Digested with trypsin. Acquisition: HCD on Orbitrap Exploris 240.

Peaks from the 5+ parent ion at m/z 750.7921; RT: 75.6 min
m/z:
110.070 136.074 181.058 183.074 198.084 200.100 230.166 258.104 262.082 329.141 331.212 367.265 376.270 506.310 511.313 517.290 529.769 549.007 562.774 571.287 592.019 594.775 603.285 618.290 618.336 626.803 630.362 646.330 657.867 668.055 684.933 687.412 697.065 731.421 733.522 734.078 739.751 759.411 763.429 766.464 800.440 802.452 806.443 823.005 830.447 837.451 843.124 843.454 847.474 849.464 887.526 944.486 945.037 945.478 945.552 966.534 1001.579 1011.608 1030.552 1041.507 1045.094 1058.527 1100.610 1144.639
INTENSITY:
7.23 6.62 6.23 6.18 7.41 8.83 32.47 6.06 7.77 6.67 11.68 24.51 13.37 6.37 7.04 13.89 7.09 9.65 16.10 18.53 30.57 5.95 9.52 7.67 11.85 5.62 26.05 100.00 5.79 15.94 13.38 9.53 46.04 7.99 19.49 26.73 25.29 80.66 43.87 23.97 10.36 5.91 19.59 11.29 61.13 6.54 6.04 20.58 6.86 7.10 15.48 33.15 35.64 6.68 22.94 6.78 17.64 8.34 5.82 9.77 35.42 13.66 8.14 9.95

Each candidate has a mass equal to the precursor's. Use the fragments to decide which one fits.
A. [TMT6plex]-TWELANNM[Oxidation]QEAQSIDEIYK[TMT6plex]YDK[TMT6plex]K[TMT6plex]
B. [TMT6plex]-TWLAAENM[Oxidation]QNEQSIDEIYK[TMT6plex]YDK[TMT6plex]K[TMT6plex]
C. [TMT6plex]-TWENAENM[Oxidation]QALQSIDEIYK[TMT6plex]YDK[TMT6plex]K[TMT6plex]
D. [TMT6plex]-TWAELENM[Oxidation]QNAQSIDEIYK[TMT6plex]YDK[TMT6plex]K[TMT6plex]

The answer is A.

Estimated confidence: high
Identified fragments: 376.270 y1, 733.522 y2, 367.265 y2 2+, 1011.608 y4, 506.310 y4 2+, 684.933 y5 2+, 766.464 y6 2+, 511.313 y6 3+, 823.005 y7 2+, 549.007 y7 3+, 887.526 y8 2+, 592.019 y8 3+, 945.037 y9 2+, 630.362 y9 3+, 1001.579 y10 2+, 668.055 y10 3+, 1045.094 y11 2+, 697.065 y11 3+, 739.751 y12 3+, 1144.639 y13 2+, 763.429 y13 3+, 806.443 y14 3+, 331.212 b1, 517.290 b2, 646.330 b3, 759.411 b4, 830.447 b5, 944.486 b6, 1058.527 b7, 1100.610 y12-NH3 2+, 1041.507 b7-NH3, 618.336 a3, 731.421 a4, 802.452 a5, 200.100 internal-AQ, 258.104 internal-QE, 262.082 internal-NM[Oxidation], 329.141 internal-QEA, 136.074 imm Y, 230.166 cleaved tag